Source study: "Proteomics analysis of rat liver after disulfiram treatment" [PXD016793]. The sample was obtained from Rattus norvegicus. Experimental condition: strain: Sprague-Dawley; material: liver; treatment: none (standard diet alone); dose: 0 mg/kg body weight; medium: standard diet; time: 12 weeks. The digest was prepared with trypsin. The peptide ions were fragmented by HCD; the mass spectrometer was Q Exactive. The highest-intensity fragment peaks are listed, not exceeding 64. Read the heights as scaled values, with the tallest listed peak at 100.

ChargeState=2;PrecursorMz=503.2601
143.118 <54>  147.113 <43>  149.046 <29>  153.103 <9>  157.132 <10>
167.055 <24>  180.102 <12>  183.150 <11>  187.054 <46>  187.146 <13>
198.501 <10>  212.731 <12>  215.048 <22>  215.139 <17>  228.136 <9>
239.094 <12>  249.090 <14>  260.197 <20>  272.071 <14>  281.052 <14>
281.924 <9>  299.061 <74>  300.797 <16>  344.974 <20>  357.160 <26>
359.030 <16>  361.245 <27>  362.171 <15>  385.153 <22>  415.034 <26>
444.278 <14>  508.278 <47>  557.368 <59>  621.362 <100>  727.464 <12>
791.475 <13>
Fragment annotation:
147.113  y1 +K
260.197  y2 +L
361.245  y3 +T
508.278  y4 +M(ox)
621.362  y5 +L
791.475  y7 +GL
215.048  b2 +C(pyrocam)A
272.071  b3 +G
385.153  b4 +L
444.278  y4-CH4SO
557.368  y5-CH4SO
187.054  a2
357.160  a4
362.171  int LM(ox)T
Rank 1: C(pyrocam)AGLLM(ox)TLK
Posterior probability: 0.75
Runners-up: another sequence or form, probability 0.25
Observed mass: 1004.506 Da